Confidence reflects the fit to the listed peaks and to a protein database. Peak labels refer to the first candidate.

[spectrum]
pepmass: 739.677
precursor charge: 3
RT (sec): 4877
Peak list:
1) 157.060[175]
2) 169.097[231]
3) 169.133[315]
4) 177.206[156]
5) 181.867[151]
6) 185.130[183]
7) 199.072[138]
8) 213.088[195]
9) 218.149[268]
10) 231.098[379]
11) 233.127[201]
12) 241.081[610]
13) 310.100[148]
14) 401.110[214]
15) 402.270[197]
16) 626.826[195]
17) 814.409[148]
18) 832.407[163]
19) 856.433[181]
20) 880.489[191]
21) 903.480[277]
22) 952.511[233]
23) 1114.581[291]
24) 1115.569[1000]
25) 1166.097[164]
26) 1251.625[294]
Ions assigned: 241.081 -> b2-H2O+ | 231.098 -> a2+ | 1251.625 -> y11+ | 1114.581 -> y10+ | 218.149 -> y2+ | 401.110 -> b3-H2O+ | 402.270 -> y4+ | 880.489 -> y8+ | 856.433 -> y15++
Match: EEC(cam)SPYTVHYAYDTVALAK (0.90)
Calculated mass: 2216.0096 Da
Bond coverage: 6 of 18
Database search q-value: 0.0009
Taxon: Cupriavidus metallidurans

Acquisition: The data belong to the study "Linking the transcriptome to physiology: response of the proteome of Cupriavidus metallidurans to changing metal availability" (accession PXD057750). Biological source: Cupriavidus metallidurans CH34. The sample: medium: Tris-buffered mineral salt medium with sodium gluconate. Digestion was done with trypsin. Instrument = Orbitrap Exploris 480; fragmentation = HCD.